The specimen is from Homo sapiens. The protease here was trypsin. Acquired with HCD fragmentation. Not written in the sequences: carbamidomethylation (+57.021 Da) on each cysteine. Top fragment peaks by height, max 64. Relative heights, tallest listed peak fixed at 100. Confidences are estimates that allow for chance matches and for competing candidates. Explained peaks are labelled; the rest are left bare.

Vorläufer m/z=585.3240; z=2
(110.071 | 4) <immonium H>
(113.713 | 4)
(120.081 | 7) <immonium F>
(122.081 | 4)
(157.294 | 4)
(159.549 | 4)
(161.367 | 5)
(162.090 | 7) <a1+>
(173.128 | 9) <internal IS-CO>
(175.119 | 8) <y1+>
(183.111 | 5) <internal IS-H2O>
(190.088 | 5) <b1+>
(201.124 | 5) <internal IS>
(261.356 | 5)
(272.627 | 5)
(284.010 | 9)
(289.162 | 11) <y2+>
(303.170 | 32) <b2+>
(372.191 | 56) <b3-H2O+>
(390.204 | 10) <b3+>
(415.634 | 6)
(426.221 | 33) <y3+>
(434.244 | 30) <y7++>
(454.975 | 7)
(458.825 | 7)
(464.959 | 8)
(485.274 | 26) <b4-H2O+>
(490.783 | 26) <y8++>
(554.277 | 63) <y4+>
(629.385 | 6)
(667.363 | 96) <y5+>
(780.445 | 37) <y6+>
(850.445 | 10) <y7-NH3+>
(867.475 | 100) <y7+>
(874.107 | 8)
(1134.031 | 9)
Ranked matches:
- [+42.0106]-FISLLQHNR (secure, 99%)
Molecular formula: C53H84N16O14
Calculated mass: 1168.6353 Da
Mass error: -1.6 ppm
Bonds covered: 8 of 8
Neutral mass: 1168.633 Da
Stretches of unproven order: none